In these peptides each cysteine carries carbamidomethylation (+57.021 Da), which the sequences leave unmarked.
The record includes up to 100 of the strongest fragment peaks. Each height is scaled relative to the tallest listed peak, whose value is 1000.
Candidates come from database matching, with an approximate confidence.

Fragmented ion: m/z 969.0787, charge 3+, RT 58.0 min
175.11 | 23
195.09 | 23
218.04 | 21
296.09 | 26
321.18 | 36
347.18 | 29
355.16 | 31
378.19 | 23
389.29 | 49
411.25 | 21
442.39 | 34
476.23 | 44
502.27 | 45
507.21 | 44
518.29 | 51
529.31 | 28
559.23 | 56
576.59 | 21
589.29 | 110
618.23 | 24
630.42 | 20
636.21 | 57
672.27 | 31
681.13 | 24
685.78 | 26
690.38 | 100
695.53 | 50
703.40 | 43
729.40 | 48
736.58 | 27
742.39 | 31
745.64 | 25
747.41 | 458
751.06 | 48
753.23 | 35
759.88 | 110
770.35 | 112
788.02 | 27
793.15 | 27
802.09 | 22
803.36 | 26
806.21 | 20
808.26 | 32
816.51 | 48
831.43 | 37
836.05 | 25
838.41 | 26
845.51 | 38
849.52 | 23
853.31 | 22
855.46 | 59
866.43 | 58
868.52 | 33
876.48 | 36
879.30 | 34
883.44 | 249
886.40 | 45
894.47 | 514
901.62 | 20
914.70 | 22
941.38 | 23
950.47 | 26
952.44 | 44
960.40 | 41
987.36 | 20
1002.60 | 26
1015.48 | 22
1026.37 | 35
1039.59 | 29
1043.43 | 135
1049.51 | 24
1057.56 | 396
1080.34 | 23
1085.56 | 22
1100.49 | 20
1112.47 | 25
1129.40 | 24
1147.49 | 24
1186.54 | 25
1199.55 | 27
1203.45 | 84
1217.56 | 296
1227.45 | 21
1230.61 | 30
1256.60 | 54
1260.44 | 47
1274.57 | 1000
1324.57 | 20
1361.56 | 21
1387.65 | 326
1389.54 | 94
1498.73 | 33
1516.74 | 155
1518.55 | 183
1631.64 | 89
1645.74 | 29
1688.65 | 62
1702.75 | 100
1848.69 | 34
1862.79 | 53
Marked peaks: y1 175.11, b2 195.09, b3 355.16, y3 389.29, b4 502.27, y4 518.29, y9²⁺ 529.31, b5 559.23, y5 589.29, y6 690.38, y7-H2O 729.40, y7 747.41, b13²⁺ 759.88, b7 770.35, b14²⁺ 816.51, b8-NH3 866.43, y8-H2O 876.48, b8 883.44, y8 894.47, a9 1015.48, b9-NH3 1026.37, y9-H2O 1039.59, b9 1043.43, y9 1057.56, y10-H2O 1199.55, b10 1203.45, y10 1217.56, y11-H2O 1256.60, b11 1260.44, y11 1274.57, y12 1387.65, b12 1389.54, y13-H2O 1498.73, y13 1516.74, b13 1518.55, b14 1631.64, y14 1645.74, b15 1688.65, y15 1702.75, b16 1848.69, y16 1862.79
Call: GHCFGPNICCGEELGCYFGTAETLR
Estimated probability: 99%
Runners-up: nothing close
Modified residues: only the fixed ones | Formula: C122H181N35O40S4 | Theoretical neutral mass: 2904.2088 Da | Matched intensity: 76% | Bond coverage: 21 of 24 | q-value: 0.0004 | Protein's organism: Pogona vitticeps

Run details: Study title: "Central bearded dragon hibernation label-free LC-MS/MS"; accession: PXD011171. Origin (species): Pogona vitticeps. enzyme=trypsin. The instrument was Orbitrap Fusion Lumos. Expect fragment mass errors of up to 0.5 m/z.